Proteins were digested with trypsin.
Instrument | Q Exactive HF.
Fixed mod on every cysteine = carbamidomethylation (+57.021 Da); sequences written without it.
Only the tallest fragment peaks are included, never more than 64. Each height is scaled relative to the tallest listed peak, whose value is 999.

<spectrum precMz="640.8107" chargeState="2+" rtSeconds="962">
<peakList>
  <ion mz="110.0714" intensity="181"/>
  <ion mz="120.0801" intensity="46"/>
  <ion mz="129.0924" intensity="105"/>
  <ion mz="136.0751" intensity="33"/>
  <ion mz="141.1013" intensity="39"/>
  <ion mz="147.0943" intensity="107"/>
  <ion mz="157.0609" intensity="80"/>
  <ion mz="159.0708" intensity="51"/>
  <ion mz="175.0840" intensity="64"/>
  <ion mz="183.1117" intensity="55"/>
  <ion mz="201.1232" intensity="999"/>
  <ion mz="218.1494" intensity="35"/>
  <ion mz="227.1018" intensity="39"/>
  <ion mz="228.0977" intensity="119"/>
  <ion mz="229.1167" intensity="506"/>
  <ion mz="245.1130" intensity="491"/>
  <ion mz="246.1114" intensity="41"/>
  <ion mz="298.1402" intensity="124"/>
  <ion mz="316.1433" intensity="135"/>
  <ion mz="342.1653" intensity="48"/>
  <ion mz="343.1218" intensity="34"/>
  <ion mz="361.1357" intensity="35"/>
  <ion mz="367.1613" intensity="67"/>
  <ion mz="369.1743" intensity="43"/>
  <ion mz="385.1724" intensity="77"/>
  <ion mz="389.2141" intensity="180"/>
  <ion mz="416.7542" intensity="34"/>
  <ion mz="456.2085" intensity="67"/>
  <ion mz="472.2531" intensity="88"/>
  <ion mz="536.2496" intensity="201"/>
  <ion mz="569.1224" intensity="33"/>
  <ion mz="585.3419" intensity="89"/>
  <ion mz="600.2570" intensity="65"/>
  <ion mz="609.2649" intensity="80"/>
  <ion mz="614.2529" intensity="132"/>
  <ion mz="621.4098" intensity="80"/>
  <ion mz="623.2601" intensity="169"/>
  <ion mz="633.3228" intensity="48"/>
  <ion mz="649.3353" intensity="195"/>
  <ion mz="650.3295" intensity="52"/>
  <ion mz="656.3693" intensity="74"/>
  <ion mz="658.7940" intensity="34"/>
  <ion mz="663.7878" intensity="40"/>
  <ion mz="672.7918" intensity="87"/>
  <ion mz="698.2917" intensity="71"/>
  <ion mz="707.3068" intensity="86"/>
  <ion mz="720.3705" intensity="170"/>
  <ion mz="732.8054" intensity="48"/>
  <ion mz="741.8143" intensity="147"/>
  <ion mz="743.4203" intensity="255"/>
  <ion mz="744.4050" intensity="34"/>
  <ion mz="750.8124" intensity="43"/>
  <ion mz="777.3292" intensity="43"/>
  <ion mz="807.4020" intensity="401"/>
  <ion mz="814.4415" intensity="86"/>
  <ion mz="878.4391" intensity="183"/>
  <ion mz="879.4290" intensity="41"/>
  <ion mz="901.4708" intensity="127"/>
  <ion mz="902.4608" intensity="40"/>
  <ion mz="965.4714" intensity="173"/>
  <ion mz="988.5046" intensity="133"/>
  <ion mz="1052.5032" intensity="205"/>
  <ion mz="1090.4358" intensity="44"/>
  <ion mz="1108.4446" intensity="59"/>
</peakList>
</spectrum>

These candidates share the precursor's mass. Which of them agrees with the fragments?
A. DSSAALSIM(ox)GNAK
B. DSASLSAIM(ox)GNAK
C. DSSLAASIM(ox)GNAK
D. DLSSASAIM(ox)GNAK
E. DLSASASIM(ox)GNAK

Select D (DLSSASAIM(ox)GNAK). How many b and y ions match? 5 for A, 7 for B, 6 for C, 10 for D and 8 for E.

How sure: 0.99
Explained peaks: 201.1232 -> a2 | 218.1494 -> y2 | 229.1167 -> b2 | 298.1402 -> b3-H2O | 385.1724 -> b4-H2O | 389.2141 -> y4 | 456.2085 -> b5-H2O | 472.2531 -> y5-CH4SO | 536.2496 -> y5 | 649.3353 -> y6 | 656.3693 -> y7-CH4SO | 720.3705 -> y7 | 807.4020 -> y8 | 814.4415 -> y9-CH4SO | 878.4391 -> y9 | 901.4708 -> y10-CH4SO | 965.4714 -> y10 | 988.5046 -> y11-CH4SO | 1052.5032 -> y11